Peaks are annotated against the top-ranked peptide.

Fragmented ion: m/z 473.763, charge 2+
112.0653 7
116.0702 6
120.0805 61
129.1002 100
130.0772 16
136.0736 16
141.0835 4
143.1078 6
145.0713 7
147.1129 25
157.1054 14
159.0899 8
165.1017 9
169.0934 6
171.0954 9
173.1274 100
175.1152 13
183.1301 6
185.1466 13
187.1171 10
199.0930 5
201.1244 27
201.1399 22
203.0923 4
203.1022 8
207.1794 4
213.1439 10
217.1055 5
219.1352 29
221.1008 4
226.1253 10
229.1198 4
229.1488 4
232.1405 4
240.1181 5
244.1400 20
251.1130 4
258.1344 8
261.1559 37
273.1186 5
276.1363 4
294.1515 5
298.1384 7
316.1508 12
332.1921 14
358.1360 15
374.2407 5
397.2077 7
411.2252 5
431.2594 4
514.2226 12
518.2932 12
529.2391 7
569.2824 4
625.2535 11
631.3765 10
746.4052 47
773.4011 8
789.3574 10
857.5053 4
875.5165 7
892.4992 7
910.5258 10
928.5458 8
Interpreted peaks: y1 147.1129, y2 261.1559, y3 332.1921, y4 431.2594, y5 518.2932, y6 631.3765, y7 746.4052, b2 201.1244, b3 316.1508, b3-H2O 298.1384, b4-H2O 411.2252, a2 173.1274
Candidates, best first:
1. TVDLSVANK (0.99)
Modifications: none; Elemental formula: C40H71N11O15; Cleavages seen: 7 of 8

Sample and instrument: Peptides were generated by digestion with trypsin.